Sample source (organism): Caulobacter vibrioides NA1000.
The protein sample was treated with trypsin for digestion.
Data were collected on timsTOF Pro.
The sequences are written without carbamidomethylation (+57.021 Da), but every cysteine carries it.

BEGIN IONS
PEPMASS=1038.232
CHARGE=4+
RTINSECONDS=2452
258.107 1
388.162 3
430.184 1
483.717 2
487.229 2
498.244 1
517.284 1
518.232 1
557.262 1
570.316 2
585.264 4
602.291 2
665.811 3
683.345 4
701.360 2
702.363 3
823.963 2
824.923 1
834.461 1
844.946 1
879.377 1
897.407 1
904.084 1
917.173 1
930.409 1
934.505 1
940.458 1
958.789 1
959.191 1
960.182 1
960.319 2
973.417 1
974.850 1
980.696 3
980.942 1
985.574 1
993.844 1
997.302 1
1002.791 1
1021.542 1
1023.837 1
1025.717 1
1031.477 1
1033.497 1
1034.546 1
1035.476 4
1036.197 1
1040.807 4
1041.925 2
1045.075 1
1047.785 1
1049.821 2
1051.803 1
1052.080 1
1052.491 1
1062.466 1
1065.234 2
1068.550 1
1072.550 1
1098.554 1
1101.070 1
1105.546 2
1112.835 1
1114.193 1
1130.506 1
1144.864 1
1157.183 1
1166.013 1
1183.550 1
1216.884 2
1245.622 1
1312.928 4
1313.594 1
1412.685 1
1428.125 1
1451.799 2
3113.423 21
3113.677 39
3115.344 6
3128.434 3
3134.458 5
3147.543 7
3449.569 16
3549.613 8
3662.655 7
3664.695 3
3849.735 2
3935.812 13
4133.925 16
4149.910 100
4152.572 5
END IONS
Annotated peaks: y(4) (498.24), b(5)-NH3 (585.26), b(5) (602.29), y(11) 2+ (665.81), b(6)-H2O (683.35), b(6) (701.36), y(27) 3+ (958.79), b(9) (1031.48), y(9)-H2O (1052.49), y(33) 3+ (1183.55), y(11)-NH3 (1313.59), y(32) (3449.57), y(34) (3662.66), y(36) (3935.81), precursor (4149.91)
Candidate peptides:
  TLSWNVNDTNMDGALTDKPSGTSVSDLPYEQMIADHAR 0.60